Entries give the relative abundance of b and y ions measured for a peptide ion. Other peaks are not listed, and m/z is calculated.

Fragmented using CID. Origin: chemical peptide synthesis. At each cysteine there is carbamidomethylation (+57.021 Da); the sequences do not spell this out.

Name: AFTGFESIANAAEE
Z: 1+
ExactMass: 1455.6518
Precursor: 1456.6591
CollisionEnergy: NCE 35
peak_list:
  524.250: 3.0  # b5
  533.220: 2.0  # y5
  604.257: 2.3  # y6
  653.293: 7.2  # b6
  717.341: 2.7  # y7
  740.325: 2.6  # b7
  804.373: 6.4  # y8
  853.409: 13.6  # b8
  924.446: 18.8  # b9
  933.416: 4.4  # y9
  1038.489: 15.4  # b10
  1080.484: 1.8  # y10
  1109.526: 100.0  # b11
  1137.506: 5.4  # y11
  1180.563: 47.7  # b12
  1238.554: 12.8  # y12
  1309.606: 76.8  # b13
  1385.622: 2.3  # y13

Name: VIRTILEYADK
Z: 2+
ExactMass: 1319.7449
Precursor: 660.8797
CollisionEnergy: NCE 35
peak_list:
  213.160: 1.1  # b2
  262.140: 33.0  # y2
  292.200: 0.1  # b5 2+
  313.145: 0.5  # y5 2+
  333.177: 17.9  # y3
  348.742: 0.1  # b6 2+
  369.261: 6.3  # b3
  413.263: 0.9  # b7 2+
  426.229: 0.8  # y7 2+
  470.309: 3.6  # b4
  476.753: 0.3  # y8 2+
  494.795: 1.6  # b8 2+
  496.240: 64.2  # y4
  530.313: 1.2  # b9 2+
  583.393: 11.8  # b5
  611.346: 2.0  # y10 2+
  625.283: 12.5  # y5
  696.477: 26.1  # b6
  738.367: 10.4  # y6
  825.519: 100.0  # b7
  851.451: 3.5  # y7
  952.499: 12.0  # y8
  988.583: 39.6  # b8
  1059.620: 57.6  # b9
  1108.600: 1.9  # y9
  1174.647: 71.7  # b10
  1221.684: 0.2  # y10

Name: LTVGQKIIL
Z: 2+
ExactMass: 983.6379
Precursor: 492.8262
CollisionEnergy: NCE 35
peak_list:
  215.139: 24.5  # b2
  245.186: 45.6  # y2
  307.715: 0.7  # y5 2+
  314.195: 3.6  # b6 2+
  314.207: 3.6  # b3
  336.226: 0.8  # y6 2+
  358.270: 1.1  # y3
  370.737: 13.8  # b7 2+
  371.229: 6.9  # b4
  385.760: 23.3  # y7 2+
  427.279: 58.5  # b8 2+
  436.284: 13.9  # y8 2+
  486.365: 7.7  # y4
  499.287: 5.6  # b5
  614.424: 6.3  # y5
  627.382: 6.6  # b6
  671.445: 46.4  # y6
  740.466: 100.0  # b7
  770.513: 77.2  # y7
  853.551: 51.9  # b8
  871.561: 6.5  # y8

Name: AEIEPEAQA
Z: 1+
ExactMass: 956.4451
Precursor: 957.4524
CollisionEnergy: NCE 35
peak_list:
  289.151: 1.3  # y3
  314.171: 0.7  # b3
  418.193: 0.5  # y4
  443.214: 2.7  # b4
  515.246: 100.0  # y5
  540.266: 2.1  # b5
  644.289: 8.1  # y6
  669.309: 8.8  # b6
  740.346: 45.2  # b7
  757.373: 10.1  # y7
  868.405: 90.9  # b8
  886.415: 2.0  # y8

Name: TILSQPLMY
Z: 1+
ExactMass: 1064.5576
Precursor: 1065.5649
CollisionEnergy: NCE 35
peak_list:
  313.122: 4.0  # y2
  328.223: 3.3  # b3
  415.255: 1.3  # b4
  426.206: 2.4  # y3
  523.258: 100.0  # y4
  543.314: 11.2  # b5
  640.366: 5.5  # b6
  651.317: 10.7  # y5
  738.349: 12.7  # y6
  753.451: 21.3  # b7
  851.433: 15.9  # y7
  884.491: 80.9  # b8
  964.517: 0.3  # y8

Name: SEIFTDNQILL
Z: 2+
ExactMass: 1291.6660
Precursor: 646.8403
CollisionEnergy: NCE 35
peak_list:
  217.082: 12.1  # b2
  245.186: 36.9  # y2
  330.166: 30.3  # b3
  358.270: 29.7  # y3
  477.234: 42.1  # b4
  486.329: 8.5  # y4
  578.282: 41.7  # b5
  600.372: 37.2  # y5
  693.309: 27.3  # b6
  715.398: 29.0  # y6
  807.352: 9.8  # b7
  816.446: 61.4  # y7
  935.411: 16.1  # b8
  963.515: 32.8  # y8
  1048.495: 100.0  # b9
  1076.599: 3.1  # y9
  1161.579: 27.2  # b10